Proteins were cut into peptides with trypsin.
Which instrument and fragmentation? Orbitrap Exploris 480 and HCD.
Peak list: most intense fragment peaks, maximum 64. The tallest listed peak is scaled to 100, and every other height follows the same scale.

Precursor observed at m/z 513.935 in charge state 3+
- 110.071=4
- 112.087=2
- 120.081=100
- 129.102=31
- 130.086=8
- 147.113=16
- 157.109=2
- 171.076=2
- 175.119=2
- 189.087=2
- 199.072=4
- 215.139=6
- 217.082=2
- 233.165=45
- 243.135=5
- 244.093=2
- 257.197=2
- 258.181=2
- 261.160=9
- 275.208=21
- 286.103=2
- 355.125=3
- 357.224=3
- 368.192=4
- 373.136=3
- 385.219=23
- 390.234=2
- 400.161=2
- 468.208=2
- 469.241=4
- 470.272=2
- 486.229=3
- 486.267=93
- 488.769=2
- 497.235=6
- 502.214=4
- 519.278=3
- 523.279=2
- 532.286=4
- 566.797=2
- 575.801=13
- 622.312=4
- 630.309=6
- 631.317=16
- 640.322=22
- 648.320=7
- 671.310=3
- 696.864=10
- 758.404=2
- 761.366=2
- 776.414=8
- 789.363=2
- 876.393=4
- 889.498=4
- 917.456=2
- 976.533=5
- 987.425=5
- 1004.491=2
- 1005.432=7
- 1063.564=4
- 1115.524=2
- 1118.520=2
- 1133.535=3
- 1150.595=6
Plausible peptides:
* FLESSSLKEEDKK	99%
Modifications: none
Share of listed intensity explained: 66%
Bond coverage: 12 of 12
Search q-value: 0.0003
Precursor neutral mass: 1538.783 Da
Residues the ladder does not order: none
Peak labels: immonium F at 120.081 | y1-H2O+ at 129.102 | y1-NH3+ at 130.086 | y1+ at 147.113 | int ES-CO at 189.087 | int ES-H2O at 199.072 | int LE-CO at 215.139 | int ES at 217.082 | a2+ at 233.165 | int LE at 243.135 | y2-H2O+ at 257.197 | y2-NH3+ at 258.181 | b2+ at 261.160 | y2+ at 275.208 | y3+ at 390.234 | y8++ at 488.769 | int KEED at 502.214 | y4+ at 519.278 | y9-H2O++ at 523.279 | y9++ at 532.286 | y10-H2O++ at 566.797 | y10++ at 575.801 | y5-H2O+ at 630.309 | y11-H2O++ at 631.317 | y11++ at 640.322 | y5+ at 648.320 | y12++ at 696.864 | y6-H2O+ at 758.404 | y6+ at 776.414 | y7+ at 889.498 | y8+ at 976.533 | b9-NH3+ at 1004.491 | y9+ at 1063.564 | b10-NH3+ at 1133.535 | y10+ at 1150.595